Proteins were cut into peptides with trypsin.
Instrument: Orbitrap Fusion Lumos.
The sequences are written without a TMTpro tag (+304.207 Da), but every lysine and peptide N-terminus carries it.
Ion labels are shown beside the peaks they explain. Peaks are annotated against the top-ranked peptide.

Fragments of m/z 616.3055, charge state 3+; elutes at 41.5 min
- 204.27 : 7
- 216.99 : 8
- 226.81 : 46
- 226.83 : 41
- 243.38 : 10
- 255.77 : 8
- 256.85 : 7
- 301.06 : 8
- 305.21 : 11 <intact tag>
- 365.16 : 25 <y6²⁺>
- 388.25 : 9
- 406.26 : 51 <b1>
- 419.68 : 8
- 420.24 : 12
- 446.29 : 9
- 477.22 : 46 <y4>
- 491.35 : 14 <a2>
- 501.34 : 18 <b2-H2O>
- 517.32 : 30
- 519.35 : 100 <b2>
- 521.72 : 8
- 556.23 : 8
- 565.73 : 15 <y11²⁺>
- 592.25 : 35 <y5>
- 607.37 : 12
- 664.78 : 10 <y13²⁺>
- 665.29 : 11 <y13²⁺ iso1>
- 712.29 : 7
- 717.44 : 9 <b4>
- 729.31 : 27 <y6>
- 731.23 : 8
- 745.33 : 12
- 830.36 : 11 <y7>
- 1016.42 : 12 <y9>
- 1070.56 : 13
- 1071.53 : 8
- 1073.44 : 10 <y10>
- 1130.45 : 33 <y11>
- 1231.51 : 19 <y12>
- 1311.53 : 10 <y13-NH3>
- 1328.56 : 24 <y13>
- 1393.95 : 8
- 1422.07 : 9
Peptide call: TLPTGGGT[+27.9949]THDNMGR
Confidence: strong
Competing matches: n/a
Mods: formylation on T8 | Formula: C69[13C]7H124N22[15N]2O27S | Mass error: -0.9 ppm | Matched intensity: 62% | Bonds covered: 10 of 14 | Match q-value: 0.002 | Organism: Bdellovibrio bacteriovorus